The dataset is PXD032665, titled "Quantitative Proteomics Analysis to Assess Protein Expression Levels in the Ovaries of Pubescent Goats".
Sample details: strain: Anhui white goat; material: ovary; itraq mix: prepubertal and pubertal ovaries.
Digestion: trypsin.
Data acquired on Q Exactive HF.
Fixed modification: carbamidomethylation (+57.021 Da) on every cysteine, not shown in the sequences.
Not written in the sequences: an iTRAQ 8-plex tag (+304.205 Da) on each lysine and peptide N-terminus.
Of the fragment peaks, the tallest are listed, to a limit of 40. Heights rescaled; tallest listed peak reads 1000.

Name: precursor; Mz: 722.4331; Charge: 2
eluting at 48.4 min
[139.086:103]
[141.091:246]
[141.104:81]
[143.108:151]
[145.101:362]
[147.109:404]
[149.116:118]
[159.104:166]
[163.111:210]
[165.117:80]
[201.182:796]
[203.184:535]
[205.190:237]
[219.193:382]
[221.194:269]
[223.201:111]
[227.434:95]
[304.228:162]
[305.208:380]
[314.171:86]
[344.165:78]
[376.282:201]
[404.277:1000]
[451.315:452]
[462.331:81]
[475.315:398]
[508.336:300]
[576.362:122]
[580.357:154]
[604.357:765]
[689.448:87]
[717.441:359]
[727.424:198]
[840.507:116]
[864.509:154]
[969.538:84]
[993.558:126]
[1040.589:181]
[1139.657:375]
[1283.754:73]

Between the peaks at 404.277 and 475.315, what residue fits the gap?
The gap comes to 71.038. The residue that fits is alanine (A), residue mass 71.037.

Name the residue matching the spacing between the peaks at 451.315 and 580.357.
The gap is 129.042, which matches glutamate (E), residue mass 129.043.

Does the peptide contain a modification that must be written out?
Nope.

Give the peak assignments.
451.315 = y1 +K; 580.357 = y2 +E; 727.424 = y3 +F; 840.507 = y4 +L; 1040.589 = y6 +AE; 404.277 = b1 +V; 475.315 = b2 +A; 604.357 = b3 +E; 717.441 = b4 +L; 864.509 = b5 +F; 993.558 = b6 +E; 376.282 = a1; 576.362 = a3; 689.448 = a4; 314.171 = int AEL; 305.208 = cleaved tag

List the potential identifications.
VAELFEK
Conf.: very strong

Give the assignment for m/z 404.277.
The signal at m/z 404.277 corresponds to b1, namely the first residue (V), charge 1+.